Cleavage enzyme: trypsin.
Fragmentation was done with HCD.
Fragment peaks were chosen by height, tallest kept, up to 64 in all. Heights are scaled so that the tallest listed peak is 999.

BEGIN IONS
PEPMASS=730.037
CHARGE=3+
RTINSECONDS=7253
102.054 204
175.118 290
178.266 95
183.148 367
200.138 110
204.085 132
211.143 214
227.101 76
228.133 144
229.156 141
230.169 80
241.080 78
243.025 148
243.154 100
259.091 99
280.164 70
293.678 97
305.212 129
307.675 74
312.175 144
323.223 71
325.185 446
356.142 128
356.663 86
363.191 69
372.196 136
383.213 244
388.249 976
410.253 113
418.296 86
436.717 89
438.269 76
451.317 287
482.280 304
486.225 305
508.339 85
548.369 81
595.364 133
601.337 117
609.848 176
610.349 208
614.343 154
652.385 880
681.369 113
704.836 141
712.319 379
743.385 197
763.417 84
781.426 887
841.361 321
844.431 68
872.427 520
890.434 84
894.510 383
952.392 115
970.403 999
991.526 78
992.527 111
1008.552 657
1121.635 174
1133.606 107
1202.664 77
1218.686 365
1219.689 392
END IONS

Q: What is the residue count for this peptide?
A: A total of 16 residues.

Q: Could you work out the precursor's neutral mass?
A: Taking the proton mass 1.00728 off the m/z and then multiplying by 3 gives 2187.089 Da.

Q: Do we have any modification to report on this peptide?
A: Yes. Modification list: a TMTpro tag on the N-terminus and phosphorylation on T1.

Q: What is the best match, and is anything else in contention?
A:
- [+304.2071]-T[+79.9663]PEEEPLNLEGLVAHR [99%]

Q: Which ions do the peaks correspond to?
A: b5 at 970.403 | y7 at 781.426 | y6 at 652.385 | y9 at 1008.552 | b5-H3PO4 at 872.427 | int PLN at 325.185 | y11 iso1 at 1219.689 | y8 at 894.510 | b3 at 712.319 | int PL-CO at 183.148 | y11 at 1218.686 | b4 at 841.361 | b1 at 486.225 | y4 at 482.280 | y1 at 175.118 | y3 at 383.213 | int PL at 211.143 | y11++ iso1 at 610.349 | immonium E at 102.054 | b4-H3PO4 at 743.385 | y11++ at 609.848 | y10 at 1121.635 | b3-H3PO4 at 614.343 | int LN at 228.133 | y2 at 312.175 | y5 at 595.364 | tag ion at 305.212 | int PEE at 356.142 | y11-NH3++ at 601.337 | b5-H2O at 952.392 | int LN-CO at 200.138 | int EE at 259.091 | y7-H2O at 763.417 | y9-NH3 at 991.526 | int EE-H2O at 241.080 | int PE at 227.101 | int PLNL at 438.269